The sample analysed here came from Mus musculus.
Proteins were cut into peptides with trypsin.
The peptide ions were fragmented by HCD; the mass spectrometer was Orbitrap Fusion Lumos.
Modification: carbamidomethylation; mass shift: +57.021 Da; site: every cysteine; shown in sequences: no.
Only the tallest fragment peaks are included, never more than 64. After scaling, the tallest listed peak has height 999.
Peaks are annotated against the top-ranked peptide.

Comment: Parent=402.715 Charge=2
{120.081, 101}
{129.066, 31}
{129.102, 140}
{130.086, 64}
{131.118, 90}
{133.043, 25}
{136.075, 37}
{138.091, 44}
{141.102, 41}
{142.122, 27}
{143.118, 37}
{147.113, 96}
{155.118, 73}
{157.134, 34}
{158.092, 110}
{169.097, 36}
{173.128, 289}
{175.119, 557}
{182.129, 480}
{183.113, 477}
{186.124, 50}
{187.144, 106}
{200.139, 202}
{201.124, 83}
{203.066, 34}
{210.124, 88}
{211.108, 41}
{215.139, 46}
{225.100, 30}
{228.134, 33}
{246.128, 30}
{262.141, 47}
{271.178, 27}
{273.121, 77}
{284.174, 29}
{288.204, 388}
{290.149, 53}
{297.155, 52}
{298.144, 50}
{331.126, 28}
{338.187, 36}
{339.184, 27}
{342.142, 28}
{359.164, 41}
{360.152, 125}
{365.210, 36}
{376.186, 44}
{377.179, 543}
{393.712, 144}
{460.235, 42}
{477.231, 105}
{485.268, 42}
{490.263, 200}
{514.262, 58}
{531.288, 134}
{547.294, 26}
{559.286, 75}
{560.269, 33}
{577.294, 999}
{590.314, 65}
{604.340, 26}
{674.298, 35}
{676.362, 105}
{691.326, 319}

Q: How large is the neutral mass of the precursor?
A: 803.415 Da, the result of (m/z minus 1.00728) times 2.

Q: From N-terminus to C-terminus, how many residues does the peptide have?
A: Peptide length = 7 residues.

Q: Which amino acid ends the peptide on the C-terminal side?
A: R = arginine.

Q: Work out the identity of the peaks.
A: 175.12: y1+ +R, 290.15: y2+ +D, 377.18: y3+ +S, 490.26: y4+ +L, 577.29: y5+ +S, 676.36: y6+ +V, 228.13: b2+ +QV, 158.09: y1-NH3+, 273.12: y2-NH3+, 359.16: y3-H2O+, 360.15: y3-NH3+, 559.29: y5-H2O+, 560.27: y5-NH3+, 210.12: b2-H2O+, 211.11: b2-NH3+, 297.16: b3-H2O+, 200.14: a2+, 393.71: parent-H2O++, 173.13: SL-CO internal, 183.11: SL-H2O internal, 201.12: SL internal, 203.07: SD internal

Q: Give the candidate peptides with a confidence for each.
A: QVSLSDR
Chance of being right: 0.99

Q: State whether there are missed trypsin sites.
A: None.

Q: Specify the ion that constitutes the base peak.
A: Peak at m/z 577.294, assigned y5+: the last 5 residues (SLSDR), charge 1+.

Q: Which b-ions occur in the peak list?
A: b2.

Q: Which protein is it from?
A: Cytochrome P450 2J5 (Cyp2j5, O54749), residues 349 to 355.